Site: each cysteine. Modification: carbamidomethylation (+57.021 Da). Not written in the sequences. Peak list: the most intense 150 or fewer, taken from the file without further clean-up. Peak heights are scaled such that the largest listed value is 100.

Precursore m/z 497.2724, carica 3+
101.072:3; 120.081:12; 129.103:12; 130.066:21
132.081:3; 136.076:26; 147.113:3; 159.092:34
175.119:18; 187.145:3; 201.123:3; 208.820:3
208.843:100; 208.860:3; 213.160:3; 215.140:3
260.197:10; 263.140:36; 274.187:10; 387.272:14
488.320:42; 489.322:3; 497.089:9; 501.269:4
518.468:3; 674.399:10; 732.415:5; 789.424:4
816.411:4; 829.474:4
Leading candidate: KKEDLSDWTLVR - secure, 99%
Mods: none; Precursor mass error: +1.2 ppm; Bond coverage: 8 of 11; Precursor neutral mass: 1488.795 Da; Order taken from the database: E3-D4, L5-S6
Marked peaks:
- b2^2, 129.103
- imm(W), 159.092
- y1, 175.119
- y2, 274.187
- y3, 387.272
- y4, 488.320
- y4 isotope, 489.322
- b4, 501.269
- y5, 674.399
- y6, 789.424
- b7, 816.411

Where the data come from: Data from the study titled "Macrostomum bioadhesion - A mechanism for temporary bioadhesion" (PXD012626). The biological source of the sample is Macrostomum lignano. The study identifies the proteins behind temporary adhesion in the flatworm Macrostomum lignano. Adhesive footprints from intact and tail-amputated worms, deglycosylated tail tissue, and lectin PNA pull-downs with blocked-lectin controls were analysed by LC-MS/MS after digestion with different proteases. Experimental condition: strain: DV1; material: tail tissue; extract: deglycosylated. Proteins were proteolysed with trypsin. Which instrument and fragmentation? Q Exactive and HCD.